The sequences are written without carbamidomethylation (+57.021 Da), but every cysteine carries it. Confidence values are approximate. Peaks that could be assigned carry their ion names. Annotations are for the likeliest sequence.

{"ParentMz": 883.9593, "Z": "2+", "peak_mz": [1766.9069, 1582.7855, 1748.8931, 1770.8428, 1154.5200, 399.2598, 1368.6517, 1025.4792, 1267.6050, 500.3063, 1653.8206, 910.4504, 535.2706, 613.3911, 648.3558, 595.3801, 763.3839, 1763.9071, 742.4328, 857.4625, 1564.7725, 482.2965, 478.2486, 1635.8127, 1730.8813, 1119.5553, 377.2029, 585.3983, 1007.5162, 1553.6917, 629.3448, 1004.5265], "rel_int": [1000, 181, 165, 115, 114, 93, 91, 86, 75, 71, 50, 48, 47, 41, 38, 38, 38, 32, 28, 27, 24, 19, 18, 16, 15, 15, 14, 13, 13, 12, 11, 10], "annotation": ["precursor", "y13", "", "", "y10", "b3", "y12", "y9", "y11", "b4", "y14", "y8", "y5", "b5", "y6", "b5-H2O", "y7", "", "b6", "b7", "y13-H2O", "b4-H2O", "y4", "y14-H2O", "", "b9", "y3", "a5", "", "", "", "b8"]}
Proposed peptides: {"IAK(+86.04)TLEDFDLGTTEK": "highly likely, 90%"}
Modifications: hydroxyisobutyrylation on K3
Formula: C78H127N17O29
Theoretical neutral mass: 1765.8986 Da
Share of listed intensity explained: 86%
Backbone bonds with an ion: 12 of 14
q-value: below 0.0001
Precursor neutral mass: 1765.904 Da
Order not fixed by the main ion series: T13-K15

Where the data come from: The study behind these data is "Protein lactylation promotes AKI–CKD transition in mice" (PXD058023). The sample was sourced from Mus musculus. The sample: material: kidney. Enzymatic digestion was performed using trypsin. Acquisition instrument: timsTOF Pro. Charge deconvolution was applied to those fragments whose charge was readable.